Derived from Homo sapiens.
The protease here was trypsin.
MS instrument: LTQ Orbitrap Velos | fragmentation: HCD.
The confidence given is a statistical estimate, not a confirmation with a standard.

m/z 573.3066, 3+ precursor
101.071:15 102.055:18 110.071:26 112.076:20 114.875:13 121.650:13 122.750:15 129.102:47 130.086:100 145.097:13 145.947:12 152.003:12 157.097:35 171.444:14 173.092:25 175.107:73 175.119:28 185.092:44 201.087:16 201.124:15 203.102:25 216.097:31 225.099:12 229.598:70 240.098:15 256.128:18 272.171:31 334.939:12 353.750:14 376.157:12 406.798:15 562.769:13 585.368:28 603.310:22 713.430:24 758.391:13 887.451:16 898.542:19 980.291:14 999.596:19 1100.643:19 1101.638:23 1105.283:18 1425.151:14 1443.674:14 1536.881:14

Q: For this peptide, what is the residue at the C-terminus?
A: Arginine, symbol R.

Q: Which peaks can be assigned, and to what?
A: 175.119 y1 +R; 272.171 y2 +P; 585.368 y5 +SLI; 713.430 y6 +Q; 898.542 y8 +GK; 999.596 y9 +T; 1100.643 y10 +T; 203.102 b2 +TT; 185.092 b2-H2O; 256.128 b3-H2O; 175.107 a2; 101.071 Q immonium; 102.055 E immonium; 1101.638 y10 M+1

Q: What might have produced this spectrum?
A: TTAESQTTGKQSLIPR (prob. 99%)